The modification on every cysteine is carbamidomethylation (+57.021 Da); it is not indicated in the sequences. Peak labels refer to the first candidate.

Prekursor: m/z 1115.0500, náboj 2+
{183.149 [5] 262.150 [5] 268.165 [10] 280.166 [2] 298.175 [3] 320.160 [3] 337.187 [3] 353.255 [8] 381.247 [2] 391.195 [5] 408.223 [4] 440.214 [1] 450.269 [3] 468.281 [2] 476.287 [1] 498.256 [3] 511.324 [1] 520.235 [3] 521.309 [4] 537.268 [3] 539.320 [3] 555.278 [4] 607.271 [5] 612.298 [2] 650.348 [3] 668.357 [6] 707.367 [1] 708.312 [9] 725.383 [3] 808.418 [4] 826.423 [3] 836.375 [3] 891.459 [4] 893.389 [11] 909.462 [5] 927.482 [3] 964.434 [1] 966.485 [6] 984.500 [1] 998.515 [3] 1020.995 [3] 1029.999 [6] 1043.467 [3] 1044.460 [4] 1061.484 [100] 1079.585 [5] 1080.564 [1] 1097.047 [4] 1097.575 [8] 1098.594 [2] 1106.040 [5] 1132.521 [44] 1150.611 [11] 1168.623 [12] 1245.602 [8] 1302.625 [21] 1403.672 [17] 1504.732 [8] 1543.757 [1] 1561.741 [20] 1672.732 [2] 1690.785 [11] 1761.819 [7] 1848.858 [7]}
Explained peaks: y2 at 262.150 | y3 at 391.195 | y4 at 520.235 | y5 at 607.271 | y6 at 708.312 | y7 at 836.375 | y8 at 893.389 | y9 at 964.434 | y10 at 1061.484 | y11 at 1132.521 | y12 at 1245.602 | y13 at 1302.625 | y14 at 1403.672 | y15 at 1504.732 | y16 at 1561.741 | y17 at 1690.785 | y18 at 1761.819 | y19 at 1848.858 | y21++ at 1029.999 | b3 at 268.165 | b4 at 381.247 | b5 at 468.281 | b6 at 539.320 | b7 at 668.357 | b8 at 725.383 | b9 at 826.423 | b10 at 927.482 | b11 at 984.500 | b12 at 1097.575 | b13 at 1168.623 | y10-H2O at 1043.467 | y10-NH3 at 1044.460 | y16-H2O at 1543.757 | y21-H2O++ at 1020.995 | b5-H2O at 450.269 | b6-H2O at 521.309 | b7-H2O at 650.348 | b8-H2O at 707.367 | b9-H2O at 808.418 | b10-H2O at 909.462 | b11-H2O at 966.485 | b12-H2O at 1079.585 | b13-H2O at 1150.611 | a4 at 353.255 | a6 at 511.324 | precursor-H2O++ at 1106.040 | internal PLS-H2O at 280.166 | internal PLS at 298.175 | internal PLSAE at 498.256 | internal PLSAEG at 555.278
ID: LGPLSAEGTTGLAPAGQTSEESR [very high]
Error: -3.0 ppm
Intensity explained: 92%
Precursor neutral mass: 2228.085 Da
Residues whose order the peaks leave open: L1-G2, S22-R23

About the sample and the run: The biological source of the sample is Homo sapiens. Protein cleavage by trypsin. Method used for fragmentation: HCD.